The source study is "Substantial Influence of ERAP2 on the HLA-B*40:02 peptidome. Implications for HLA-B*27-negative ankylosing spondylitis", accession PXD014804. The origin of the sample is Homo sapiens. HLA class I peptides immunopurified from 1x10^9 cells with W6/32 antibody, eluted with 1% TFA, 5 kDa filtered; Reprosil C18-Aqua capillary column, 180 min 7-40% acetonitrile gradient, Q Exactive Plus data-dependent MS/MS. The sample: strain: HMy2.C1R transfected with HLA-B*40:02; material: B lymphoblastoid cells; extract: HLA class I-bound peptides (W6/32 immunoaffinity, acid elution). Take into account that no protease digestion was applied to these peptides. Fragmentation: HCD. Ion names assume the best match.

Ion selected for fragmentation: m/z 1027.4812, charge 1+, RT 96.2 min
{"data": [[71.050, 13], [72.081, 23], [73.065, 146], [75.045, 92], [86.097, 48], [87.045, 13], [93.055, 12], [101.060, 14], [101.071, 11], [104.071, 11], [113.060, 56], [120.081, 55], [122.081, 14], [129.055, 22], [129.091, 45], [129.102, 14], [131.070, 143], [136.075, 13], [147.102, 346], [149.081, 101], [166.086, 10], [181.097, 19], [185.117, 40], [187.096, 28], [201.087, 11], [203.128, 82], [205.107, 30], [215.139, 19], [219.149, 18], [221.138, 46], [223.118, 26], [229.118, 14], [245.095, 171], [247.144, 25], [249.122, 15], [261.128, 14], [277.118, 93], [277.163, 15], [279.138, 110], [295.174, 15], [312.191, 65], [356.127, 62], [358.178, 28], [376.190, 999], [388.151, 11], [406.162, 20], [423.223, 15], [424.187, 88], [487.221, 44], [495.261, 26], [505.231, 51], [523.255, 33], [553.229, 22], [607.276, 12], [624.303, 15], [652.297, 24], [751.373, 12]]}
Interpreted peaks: 72.081 is imm. V, 86.097 is imm. L/I, 120.081 is imm. F, 215.139 is y2-CH4SO, 219.149 is internal FV-CO, 229.118 is internal VE, 245.095 is internal PM(ox), 247.144 is internal FV, 249.122 is a2, 261.128 is y2-H2O, 277.118 is b2, 279.138 is y2, 312.191 is y3-CH4SO, 358.178 is y3-H2O, 376.190 is y3, 424.187 is b3, 487.221 is y4-H2O, 495.261 is a4, 505.231 is y4, 523.255 is b4, 624.303 is a5, 652.297 is b5, 751.373 is y6
Match: FEFVEPM(ox)L (confident, 99%)
Modified residues: oxidation on M7 | Molecular formula: C49H70N8O14S | Calculated mass: 1026.4732 Da | Precursor error: +0.7 ppm | Backbone bonds with an ion: 5 of 7 | Source protein: Rho GTPase-activating protein 10 (ARHGAP10, A1A4S6) | Taxon: Homo sapiens | Order not fixed by the main ion series: F1-E2, M7-L8